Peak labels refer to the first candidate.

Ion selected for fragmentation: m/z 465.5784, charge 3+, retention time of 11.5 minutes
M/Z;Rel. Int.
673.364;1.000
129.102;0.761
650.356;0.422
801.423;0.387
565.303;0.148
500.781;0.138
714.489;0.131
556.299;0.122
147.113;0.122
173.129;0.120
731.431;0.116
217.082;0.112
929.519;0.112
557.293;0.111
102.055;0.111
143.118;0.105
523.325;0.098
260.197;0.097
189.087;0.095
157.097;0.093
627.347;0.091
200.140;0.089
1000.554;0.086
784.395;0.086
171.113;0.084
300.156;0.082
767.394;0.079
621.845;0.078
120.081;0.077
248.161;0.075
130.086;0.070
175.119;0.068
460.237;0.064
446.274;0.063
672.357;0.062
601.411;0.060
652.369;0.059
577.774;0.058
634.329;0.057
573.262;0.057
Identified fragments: 102.055 = Imm-E, 120.081 = Imm-F, 129.102 = y1-18, 130.086 = y1-17, 147.113 = y1, 248.161 = y2, 523.325 = y4, 557.293 = b5, 652.369 = y5, 767.394 = y6
Potential peptides:
1) KLAEDADEFKTK	0.90
Formula: C61H99N15O22
Calculated mass: 1393.7089 Da
Protein match: Methyl-accepting chemotaxis protein (MMP0413, Q6M058)
Location: 720-731
Stretches of unproven order: K1-D5, F9-K10

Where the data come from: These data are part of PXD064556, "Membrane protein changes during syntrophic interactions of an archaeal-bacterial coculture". Organisms in this study: Nitratidesulfovibrio vulgaris str. Hildenborough and Methanococcus maripaludis S2. Conditions of this sample: treatment: monoculture; material: whole cells; medium: CCMA medium, anaerobic, 37 °C; time: stationary phase. Digestion: trypsin. Run on Orbitrap Exploris 480, fragmented with HCD.